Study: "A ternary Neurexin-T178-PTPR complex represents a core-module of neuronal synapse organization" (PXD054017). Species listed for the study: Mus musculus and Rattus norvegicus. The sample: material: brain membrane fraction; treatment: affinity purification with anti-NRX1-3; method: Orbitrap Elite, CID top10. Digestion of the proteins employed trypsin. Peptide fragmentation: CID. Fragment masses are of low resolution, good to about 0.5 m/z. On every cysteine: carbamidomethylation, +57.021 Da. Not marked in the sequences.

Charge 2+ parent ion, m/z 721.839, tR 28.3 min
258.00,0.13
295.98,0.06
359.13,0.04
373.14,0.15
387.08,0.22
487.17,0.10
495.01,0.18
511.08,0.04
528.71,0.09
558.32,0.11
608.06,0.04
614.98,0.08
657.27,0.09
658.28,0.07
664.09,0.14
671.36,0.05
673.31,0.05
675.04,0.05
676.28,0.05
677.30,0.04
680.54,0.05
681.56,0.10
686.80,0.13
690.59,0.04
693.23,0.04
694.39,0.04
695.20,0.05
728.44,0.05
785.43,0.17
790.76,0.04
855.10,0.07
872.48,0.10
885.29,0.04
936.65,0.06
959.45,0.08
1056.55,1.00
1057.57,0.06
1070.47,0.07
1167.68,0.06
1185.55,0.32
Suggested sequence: PCEPSSGGLANPTR (high, 99%)
Modified residues: only the fixed ones
Molecular formula: C58H95N19O22S
Bond coverage: 11 of 13
Cleavage: one end was not made by the enzyme
Order not fixed by the main ion series: P12-R14
Peak labels:
258.00,0.13 (b2)
295.98,0.06 (?)
359.13,0.04 (a3)
373.14,0.15 (y3)
387.08,0.22 (b3)
487.17,0.10 (y4)
495.01,0.18 (?)
511.08,0.04 (?)
528.71,0.09 (y11 2+)
558.32,0.11 (y5)
608.06,0.04 (?)
614.98,0.08 (?)
657.27,0.09 (?)
658.28,0.07 (b6)
664.09,0.14 (?)
671.36,0.05 (y6)
673.31,0.05 (y13 2+)
675.04,0.05 (?)
676.28,0.05 (?)
677.30,0.04 (?)
680.54,0.05 (?)
681.56,0.10 (?)
686.80,0.13 (?)
690.59,0.04 (?)
693.23,0.04 (?)
694.39,0.04 (?)
695.20,0.05 (?)
728.44,0.05 (y7)
785.43,0.17 (y8)
790.76,0.04 (?)
855.10,0.07 (?)
872.48,0.10 (y9)
885.29,0.04 (b9)
936.65,0.06 (?)
959.45,0.08 (y10)
1056.55,1.00 (y11)
1057.57,0.06 (y11 isotope)
1070.47,0.07 (b11)
1167.68,0.06 (?)
1185.55,0.32 (y12)